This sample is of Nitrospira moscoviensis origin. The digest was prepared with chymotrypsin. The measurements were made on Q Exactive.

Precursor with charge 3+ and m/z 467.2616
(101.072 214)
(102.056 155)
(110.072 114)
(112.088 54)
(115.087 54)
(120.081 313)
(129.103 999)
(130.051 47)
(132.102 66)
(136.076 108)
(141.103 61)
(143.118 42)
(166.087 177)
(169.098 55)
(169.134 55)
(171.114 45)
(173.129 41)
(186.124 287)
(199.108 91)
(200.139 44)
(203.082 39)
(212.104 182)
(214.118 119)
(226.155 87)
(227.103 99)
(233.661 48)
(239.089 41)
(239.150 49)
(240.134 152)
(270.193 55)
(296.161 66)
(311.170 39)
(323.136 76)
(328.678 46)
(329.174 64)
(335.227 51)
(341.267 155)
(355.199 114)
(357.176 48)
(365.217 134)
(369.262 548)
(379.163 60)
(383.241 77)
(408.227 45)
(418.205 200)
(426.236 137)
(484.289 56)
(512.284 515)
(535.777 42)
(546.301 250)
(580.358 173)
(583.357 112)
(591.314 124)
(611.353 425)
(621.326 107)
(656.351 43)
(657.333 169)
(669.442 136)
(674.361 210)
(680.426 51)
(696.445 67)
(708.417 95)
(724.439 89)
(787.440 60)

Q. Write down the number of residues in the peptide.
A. The peptide is 12 residues long.

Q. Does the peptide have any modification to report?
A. No.

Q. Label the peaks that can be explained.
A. y1+ +F = 166.087 | y3+ +KA = 365.217 | y5+ +PE = 591.314 | y5++ = 296.161 | b2+ +RL = 270.193 | b3+ +V = 369.262 | b4++ +P = 233.661 | b5+ +N = 580.358 | b6+ +Q = 708.417 | a3+ = 341.267 | a6+ = 680.426 | int. VPN = 311.170 | int. PEK = 355.199 | int. PEKA = 426.236 | imm. Q = 101.072 | imm. E = 102.056 | imm. R-NH3 = 112.088 | imm. F = 120.081

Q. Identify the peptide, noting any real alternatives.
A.
  RLVPNQTPEKAF	99%

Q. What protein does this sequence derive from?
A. Putative Peptidase M20 (NITMOv2_4593, A0A0K2GJ51), residues 328 to 339.

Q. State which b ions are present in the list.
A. b2, b3, b4, b5 and b6.